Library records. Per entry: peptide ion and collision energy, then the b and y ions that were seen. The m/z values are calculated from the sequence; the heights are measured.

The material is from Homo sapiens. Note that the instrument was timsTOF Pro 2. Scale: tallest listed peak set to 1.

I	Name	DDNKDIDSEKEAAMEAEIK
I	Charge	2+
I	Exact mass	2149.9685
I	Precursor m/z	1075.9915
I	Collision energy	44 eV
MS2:
588.226 | 1.00 (b5)
589.319 | 0.90 (y5)
701.310 | 0.90 (b6)
816.337 | 0.77 (b7)
1335.646 | 0.77 (y12)

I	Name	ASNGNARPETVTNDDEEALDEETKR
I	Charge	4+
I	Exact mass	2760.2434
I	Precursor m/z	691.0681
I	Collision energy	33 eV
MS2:
330.141 | 0.79 (b4)
331.677 | 0.84 (y5(2+))
444.184 | 0.93 (b5)
445.733 | 0.74 (y7(2+))
449.212 | 0.84 (b9(2+))
515.221 | 0.69 (b6)
533.304 | 0.54 (y4)
549.270 | 0.24 (b11(2+))
610.294 | 0.23 (y10(2+))
662.347 | 0.92 (y5)
667.807 | 0.58 (y11(2+))
725.321 | 0.69 (y12(2+))
768.375 | 0.26 (b8)
771.843 | 0.20 (b15(2+))
777.374 | 1.00 (y6)
782.342 | 0.42 (y13(2+))
832.866 | 0.68 (y14(2+))
882.400 | 0.72 (y15(2+))
890.458 | 0.90 (y7)
897.417 | 0.43 (b9)
932.924 | 0.83 (y16(2+))
961.495 | 0.38 (y8)
997.445 | 0.71 (y17(2+))
998.465 | 0.56 (b10)
1090.537 | 0.31 (y9)
1097.533 | 0.56 (b11)
1334.607 | 0.29 (y11)
1449.634 | 0.12 (y12)
1563.677 | 0.35 (y13)

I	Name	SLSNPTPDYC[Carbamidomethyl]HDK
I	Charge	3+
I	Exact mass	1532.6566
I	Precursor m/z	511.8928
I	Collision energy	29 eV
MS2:
288.155 | 0.81 (b3)
467.690 | 1.00 (y7(2+))
566.740 | 0.69 (y9(2+))
667.278 | 0.98 (y11(2+))
722.293 | 0.48 (y5)
837.320 | 0.48 (y6)
934.372 | 0.28 (y7)
1132.473 | 0.54 (y9)

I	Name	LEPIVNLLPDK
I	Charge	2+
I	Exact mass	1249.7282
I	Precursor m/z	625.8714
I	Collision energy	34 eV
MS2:
472.277 | 1.00 (y4)
699.404 | 0.71 (y6)
798.472 | 0.79 (y7)
911.556 | 0.79 (y8)
1008.609 | 0.78 (y9)

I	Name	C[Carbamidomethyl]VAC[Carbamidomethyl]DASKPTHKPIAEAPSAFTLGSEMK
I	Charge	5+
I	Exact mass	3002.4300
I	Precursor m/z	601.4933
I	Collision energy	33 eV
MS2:
278.153 | 0.96 (y2)
494.228 | 0.53 (y4)
551.249 | 1.00 (y5)
606.201 | 0.40 (b5)
664.333 | 0.63 (y6)
678.313 | 0.50 (b12(2+))
765.381 | 0.61 (y7)
818.900 | 0.83 (b15(2+))
912.450 | 0.78 (y8)
918.940 | 0.60 (b17(2+))
967.467 | 0.45 (b18(2+))
1010.983 | 0.32 (b19(2+))
1046.501 | 0.53 (b20(2+))

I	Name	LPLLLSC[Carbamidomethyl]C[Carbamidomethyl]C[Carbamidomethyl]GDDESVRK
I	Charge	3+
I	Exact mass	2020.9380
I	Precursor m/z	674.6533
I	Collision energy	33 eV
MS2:
402.282 | 0.61 (y3)
437.312 | 0.53 (b4)
550.396 | 0.72 (b5)
693.266 | 0.59 (y11(2+))
733.384 | 1.00 (y6)
736.782 | 0.73 (y12(2+))
793.324 | 0.65 (y13(2+))
849.866 | 0.77 (y14(2+))
905.432 | 0.65 (y8)
906.408 | 0.35 (y15(2+))
954.934 | 0.80 (y16(2+))
957.490 | 0.67 (b8)
1065.463 | 0.77 (y9)